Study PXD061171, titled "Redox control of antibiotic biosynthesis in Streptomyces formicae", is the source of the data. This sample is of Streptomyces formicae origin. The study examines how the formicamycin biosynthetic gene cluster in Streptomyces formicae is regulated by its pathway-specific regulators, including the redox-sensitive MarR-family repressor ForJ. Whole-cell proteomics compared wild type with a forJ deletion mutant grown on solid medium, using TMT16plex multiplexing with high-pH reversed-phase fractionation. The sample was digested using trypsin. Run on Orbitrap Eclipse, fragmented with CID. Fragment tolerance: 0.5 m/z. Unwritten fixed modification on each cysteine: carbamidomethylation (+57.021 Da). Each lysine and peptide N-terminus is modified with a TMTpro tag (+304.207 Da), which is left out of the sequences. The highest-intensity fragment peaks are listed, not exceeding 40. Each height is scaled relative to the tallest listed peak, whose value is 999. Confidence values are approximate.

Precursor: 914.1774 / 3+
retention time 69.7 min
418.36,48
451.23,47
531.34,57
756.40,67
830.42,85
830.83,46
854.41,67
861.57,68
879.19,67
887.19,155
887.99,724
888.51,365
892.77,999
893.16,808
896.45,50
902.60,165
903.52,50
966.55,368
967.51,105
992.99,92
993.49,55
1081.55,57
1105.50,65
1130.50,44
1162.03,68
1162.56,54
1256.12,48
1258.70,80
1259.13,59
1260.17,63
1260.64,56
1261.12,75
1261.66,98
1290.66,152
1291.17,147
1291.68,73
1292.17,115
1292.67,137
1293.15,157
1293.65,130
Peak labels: 451.23: y1, 756.40: y4, 966.55: y6, 1105.50: y15²⁺, 1162.03: y16²⁺, 418.36: b1, 531.34: b2, 854.41: b4, 830.42: b10²⁺, 887.99: b11²⁺, 992.99: b13²⁺, 879.19: b11-H2O²⁺, 967.51: y6+i
Top hit: LIYCSGTAGKDPLGM(ox)TK
Reliability: 0.90
Calculated mass: 2739.5121 Da
Precursor error: -0.6 ppm
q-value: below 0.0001
From protein: Peptidase (KY5_7578c, A0A291QM55)
Protein positions: 242-258
Species: Streptomyces formicae